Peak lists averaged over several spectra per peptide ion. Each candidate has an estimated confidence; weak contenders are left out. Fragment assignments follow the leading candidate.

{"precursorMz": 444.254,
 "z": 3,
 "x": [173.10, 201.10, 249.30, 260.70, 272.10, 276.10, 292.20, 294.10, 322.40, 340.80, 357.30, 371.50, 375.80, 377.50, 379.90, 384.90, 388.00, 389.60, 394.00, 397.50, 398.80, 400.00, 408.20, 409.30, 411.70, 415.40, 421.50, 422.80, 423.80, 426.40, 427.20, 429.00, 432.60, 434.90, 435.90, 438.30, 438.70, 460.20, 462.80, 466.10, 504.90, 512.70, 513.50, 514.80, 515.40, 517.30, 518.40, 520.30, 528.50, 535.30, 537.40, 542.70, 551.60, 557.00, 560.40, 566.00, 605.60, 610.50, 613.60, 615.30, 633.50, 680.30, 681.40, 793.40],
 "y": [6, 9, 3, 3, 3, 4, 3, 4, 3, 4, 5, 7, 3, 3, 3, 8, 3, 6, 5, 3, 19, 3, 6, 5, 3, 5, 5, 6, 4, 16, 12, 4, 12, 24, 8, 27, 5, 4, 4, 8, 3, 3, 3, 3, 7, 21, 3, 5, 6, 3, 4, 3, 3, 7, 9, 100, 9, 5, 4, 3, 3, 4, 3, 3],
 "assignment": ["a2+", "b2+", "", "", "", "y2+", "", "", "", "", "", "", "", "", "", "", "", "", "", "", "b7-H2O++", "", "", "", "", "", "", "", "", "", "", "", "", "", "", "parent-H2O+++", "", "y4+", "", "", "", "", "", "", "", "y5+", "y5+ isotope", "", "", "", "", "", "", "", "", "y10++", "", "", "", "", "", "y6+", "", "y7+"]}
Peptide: SLTVHLYGAITR (very high)
PTMs: none
Chemical formula: C60H99N17O17
Monoisotopic mass: 1329.7405 Da
Protein match: DNA replication licensing factor mcm7 (mcm7, O75001)
Protein positions: 273-284
Residues the ladder does not order: S1-L2, T3-H5, A9-I10, T11-R12

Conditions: The sample analysed here came from Schizosaccharomyces pombe. The fragments were produced by CID. Fragment masses are of low resolution, good to about 0.5 m/z.